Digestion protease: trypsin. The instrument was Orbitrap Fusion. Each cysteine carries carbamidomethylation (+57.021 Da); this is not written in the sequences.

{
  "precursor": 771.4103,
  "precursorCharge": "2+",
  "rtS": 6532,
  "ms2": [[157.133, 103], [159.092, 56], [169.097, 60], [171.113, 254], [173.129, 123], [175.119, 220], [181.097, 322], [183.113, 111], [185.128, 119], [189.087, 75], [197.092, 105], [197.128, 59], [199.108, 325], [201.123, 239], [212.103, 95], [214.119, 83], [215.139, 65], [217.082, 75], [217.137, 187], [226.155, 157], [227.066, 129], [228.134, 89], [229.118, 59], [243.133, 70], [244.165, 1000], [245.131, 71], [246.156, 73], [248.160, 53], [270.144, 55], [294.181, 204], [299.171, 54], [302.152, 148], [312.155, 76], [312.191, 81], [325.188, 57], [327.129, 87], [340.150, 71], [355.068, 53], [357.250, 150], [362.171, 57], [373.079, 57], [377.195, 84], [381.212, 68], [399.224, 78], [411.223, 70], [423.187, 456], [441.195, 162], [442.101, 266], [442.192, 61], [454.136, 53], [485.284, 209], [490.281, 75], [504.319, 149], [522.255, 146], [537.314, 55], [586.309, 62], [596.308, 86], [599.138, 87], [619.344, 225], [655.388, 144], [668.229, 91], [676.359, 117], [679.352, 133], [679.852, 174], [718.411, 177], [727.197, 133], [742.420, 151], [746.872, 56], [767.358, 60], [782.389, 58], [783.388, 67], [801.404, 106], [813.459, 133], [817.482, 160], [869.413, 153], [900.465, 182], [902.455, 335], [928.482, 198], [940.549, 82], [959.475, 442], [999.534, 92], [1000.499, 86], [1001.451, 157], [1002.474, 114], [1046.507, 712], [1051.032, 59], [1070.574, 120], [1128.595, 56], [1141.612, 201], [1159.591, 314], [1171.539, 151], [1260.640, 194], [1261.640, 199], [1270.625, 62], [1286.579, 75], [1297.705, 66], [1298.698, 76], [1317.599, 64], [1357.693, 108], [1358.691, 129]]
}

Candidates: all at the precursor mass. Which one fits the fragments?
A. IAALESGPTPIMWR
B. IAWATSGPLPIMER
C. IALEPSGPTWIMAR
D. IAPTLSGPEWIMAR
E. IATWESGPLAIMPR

D, namely IAPTLSGPEWIMAR.

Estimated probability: 0.99
Ions assigned:
157.133,a(2)
159.092,immonium W
175.119,y(1)
185.128,b(2)
246.156,y(2)
270.144,int(APT)
294.181,int(PTL-H2O)
312.191,int(PTL)
377.195,y(3)
399.224,int(PTLS)
490.281,y(4)
676.359,y(5)
679.352,y(12) 2+
679.852,y(12) 2+ M+1
902.455,y(7)
959.475,y(8)
1046.507,y(9)
1159.591,y(10)
1260.640,y(11)
1261.640,y(11) M+1
1357.693,y(12)
1358.691,y(12) M+1